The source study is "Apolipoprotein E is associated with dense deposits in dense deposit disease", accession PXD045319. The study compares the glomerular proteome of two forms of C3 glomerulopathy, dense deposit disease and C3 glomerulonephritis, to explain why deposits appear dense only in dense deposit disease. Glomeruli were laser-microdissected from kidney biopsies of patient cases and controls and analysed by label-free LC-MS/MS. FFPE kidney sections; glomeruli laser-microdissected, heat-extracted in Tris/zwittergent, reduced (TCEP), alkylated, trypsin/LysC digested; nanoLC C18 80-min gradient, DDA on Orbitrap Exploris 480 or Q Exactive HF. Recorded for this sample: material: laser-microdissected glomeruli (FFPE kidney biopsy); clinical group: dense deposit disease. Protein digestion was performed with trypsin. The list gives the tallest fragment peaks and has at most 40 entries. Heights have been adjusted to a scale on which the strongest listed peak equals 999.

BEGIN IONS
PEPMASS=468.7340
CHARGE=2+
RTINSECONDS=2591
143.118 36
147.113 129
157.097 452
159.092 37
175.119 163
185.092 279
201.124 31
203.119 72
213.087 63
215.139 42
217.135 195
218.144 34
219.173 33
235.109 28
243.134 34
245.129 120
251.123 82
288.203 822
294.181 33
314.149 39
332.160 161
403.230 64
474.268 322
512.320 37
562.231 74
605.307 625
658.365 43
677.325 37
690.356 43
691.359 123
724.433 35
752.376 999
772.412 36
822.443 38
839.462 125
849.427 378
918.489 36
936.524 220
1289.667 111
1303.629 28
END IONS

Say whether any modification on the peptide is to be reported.
Modifications to report: none.

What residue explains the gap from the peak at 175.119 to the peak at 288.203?
The difference is 113.084, which corresponds to leucine or isoleucine (L/I), residue mass 113.084.

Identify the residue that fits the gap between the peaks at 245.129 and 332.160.
The distance between the peaks is 87.031, which fits the residue mass of serine (S), 87.032.

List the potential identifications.
FPSGMEIR (probable, 90%)

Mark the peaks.
- 288.20: y(2)+
- 605.31: y(5)+
- 217.14: a(2)+
- 175.12: y(1)+
- 332.16: b(3)+
- 245.13: b(2)+
- 314.15: b(3)-H2O+

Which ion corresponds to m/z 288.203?
The signal at m/z 288.203 is annotated y(2)+: the last 2 residues (IR), charge 1+.

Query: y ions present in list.
y1, y2 and y5.